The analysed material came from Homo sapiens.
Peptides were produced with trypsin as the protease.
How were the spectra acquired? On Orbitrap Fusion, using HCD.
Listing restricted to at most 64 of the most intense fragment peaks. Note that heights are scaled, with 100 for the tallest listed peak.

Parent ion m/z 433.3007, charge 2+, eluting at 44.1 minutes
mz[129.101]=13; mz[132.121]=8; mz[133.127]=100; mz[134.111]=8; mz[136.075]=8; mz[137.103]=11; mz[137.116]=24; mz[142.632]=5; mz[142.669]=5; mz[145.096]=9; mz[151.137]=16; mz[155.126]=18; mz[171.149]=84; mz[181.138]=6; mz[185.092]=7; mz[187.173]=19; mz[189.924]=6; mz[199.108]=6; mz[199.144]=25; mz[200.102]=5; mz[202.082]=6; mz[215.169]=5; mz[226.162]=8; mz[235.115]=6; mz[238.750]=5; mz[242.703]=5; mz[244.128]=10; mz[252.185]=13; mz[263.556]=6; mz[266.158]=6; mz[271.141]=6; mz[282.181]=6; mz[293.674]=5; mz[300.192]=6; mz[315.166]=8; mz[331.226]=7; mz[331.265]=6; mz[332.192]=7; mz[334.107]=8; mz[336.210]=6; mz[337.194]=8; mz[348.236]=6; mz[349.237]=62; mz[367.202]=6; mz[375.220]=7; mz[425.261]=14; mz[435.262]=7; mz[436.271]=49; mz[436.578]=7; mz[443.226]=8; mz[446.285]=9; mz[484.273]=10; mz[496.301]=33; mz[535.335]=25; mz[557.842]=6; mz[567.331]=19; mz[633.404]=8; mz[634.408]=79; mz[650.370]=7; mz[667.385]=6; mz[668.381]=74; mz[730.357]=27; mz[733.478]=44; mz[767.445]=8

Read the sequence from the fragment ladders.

With a charge of 2+, the precursor at m/z 433.3007 amounts to 864.587 Da as a neutral molecule.

Start at 19.018 (water plus a proton) and follow the y series from the C-terminus:
y1 151.137: +132.119 = K(+4.03)
y2 252.185: +101.048 = T
y3 349.237: +97.052 = P
y4 436.271: +87.034 = S
y5 535.335: +99.064 = V
y6 634.408: +99.073 = V
y7 733.478: +99.070 = V
Remainder from the last y ion to MH+: 132.12 = K(+4.03)

The matched peptide reads K(+4)VVVSPTK(+4) and has a calculated mass of 864.588 Da.

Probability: 99%
Peak identities: 151.137 y1 | 252.185 y2 | 349.237 y3 | 436.271 y4 | 535.335 y5 | 634.408 y6 | 733.478 y7 | 331.265 b3 | 133.127 y1-H2O | 134.111 y1-NH3 | 331.226 y3-H2O | 215.169 b2-NH3